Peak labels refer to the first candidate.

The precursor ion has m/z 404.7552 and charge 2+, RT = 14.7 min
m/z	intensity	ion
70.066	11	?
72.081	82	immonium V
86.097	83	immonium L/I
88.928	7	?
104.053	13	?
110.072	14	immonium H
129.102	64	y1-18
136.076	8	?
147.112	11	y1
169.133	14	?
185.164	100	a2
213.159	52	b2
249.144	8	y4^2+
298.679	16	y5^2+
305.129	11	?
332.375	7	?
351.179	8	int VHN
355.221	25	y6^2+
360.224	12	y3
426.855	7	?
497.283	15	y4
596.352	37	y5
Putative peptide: VLVHNVK
Conf.: 98%
Intensity explained: 87% | Taxon: Psylliodes chrysocephalus | Measured neutral mass: 807.496 Da | Residues whose order the peaks leave open: N5-V6

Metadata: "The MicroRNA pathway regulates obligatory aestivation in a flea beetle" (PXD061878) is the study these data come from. The sample was obtained from Psylliodes chrysocephalus. The study asks whether the microRNA pathway regulates obligatory summer dormancy (aestivation) in the cabbage stem flea beetle. Female adults fed dsRNA against Dicer-1 and Drosha, or control dsRNA against GFP, were sampled before aestivation (5 days) and during aestivation (15 days), with controls also at 30 days. Whole-body proteomes were compared by label-free quantification. Sample details: material: whole body, adult females (pool of 4). Enzyme used for proteolysis: trypsin. Fragmentation was carried out by HCD, with Q Exactive as the instrument.